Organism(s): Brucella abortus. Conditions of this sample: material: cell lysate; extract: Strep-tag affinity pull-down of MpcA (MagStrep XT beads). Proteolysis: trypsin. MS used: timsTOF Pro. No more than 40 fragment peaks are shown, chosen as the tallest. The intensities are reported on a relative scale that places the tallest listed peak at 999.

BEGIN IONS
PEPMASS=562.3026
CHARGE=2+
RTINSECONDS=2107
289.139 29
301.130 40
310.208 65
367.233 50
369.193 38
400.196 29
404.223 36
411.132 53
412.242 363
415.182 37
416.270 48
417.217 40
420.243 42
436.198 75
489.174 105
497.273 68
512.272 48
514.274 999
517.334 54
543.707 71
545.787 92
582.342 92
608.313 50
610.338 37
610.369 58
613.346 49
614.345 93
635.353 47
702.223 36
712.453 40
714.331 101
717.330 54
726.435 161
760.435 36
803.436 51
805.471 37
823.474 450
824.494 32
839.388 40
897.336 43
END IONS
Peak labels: 417.217 (y4), 514.274 (y5 +P), 613.346 (y6 +V), 726.435 (y7 +L), 823.474 (y8 +P), 412.242 (y8^2), 301.130 (b3 +GGW), 610.338 (b6 +PLV), 400.196 (y4-NH3), 582.342 (a6), 367.233 (int(LVPG))
Plausible peptides:
  GGWPLVPGNAR	near certain, 99%
Molecular formula: C51H78N16O13
Precursor mass error: -2.5 ppm
Share of listed intensity explained: 59%
Backbone bonds with an ion: 5 of 10
Species: Brucella abortus
Precursor neutral mass: 1122.591 Da
Order not fixed by the main ion series: G1-W3, G8-R11